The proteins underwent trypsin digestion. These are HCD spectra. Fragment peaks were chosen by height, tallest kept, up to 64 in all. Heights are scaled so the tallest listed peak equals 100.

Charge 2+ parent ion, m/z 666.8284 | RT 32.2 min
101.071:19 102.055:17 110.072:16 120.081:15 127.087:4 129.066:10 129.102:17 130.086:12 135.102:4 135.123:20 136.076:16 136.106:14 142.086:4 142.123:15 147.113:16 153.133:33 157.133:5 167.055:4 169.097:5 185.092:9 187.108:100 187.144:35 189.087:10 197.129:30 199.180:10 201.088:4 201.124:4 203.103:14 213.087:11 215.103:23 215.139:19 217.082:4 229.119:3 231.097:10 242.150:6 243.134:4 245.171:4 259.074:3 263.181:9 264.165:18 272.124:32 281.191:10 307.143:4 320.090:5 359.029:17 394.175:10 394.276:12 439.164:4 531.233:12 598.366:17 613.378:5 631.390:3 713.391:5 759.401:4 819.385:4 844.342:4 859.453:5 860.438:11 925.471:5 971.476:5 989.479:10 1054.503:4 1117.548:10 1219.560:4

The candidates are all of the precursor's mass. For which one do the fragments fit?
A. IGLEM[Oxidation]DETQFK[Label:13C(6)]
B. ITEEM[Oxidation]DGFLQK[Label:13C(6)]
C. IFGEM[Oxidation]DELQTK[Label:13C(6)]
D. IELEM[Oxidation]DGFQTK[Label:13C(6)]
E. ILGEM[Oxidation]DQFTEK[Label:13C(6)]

Choice B (ITEEM[Oxidation]DGFLQK[Label:13C(6)]).

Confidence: 99%
Peak annotations:
| m/z | ion |
|---|---|
| 101.07 | Imm-Q |
| 102.06 | Imm-E |
| 120.08 | Imm-F |
| 135.12 | y1-H2O+ |
| 136.11 | y1-NH3+ |
| 153.13 | y1+ |
| 187.14 | a2+ |
| 197.13 | b2-H2O+ |
| 215.14 | b2+ |
| 263.18 | y2-H2O+ |
| 264.17 | y2-NH3+ |
| 281.19 | y2+ |
| 320.09 | int(M[Oxidation]DG) |
| 394.28 | y3+ |
| 598.37 | y5+ |
| 713.39 | y6+ |
| 925.47 | y8-CH4SO+ |
| 989.48 | y8+ |
| 1219.56 | y10+ |